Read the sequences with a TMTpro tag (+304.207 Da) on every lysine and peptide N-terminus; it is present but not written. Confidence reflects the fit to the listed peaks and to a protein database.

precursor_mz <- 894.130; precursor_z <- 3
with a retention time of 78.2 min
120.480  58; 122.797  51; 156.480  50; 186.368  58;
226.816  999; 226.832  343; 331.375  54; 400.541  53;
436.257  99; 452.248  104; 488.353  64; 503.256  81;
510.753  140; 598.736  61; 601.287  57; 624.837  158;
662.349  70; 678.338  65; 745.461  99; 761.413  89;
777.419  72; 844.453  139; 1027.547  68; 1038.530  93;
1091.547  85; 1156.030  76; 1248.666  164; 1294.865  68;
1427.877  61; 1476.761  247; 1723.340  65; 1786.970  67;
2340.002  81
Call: M(ox)PEVNEAIPMPLGHGALEIGER - strong, 90%
Modified residues: oxidation on M1
Elemental formula: C110[13C]7H191N29[15N]2O36S2
Monoisotopic mass: 2679.3685 Da
Backbone bonds with an ion: 7 of 21
Precursor neutral mass: 2679.368 Da
Matched peaks: 844.453 is y8 | 1038.530 is y10 | 1248.666 is y12 | 624.837 is y12++ | 1476.761 is y14 | 452.248 is b1 | 678.338 is b3 | 777.419 is b4

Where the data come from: For digestion, trypsin was used. Instrument used: Orbitrap Fusion Lumos.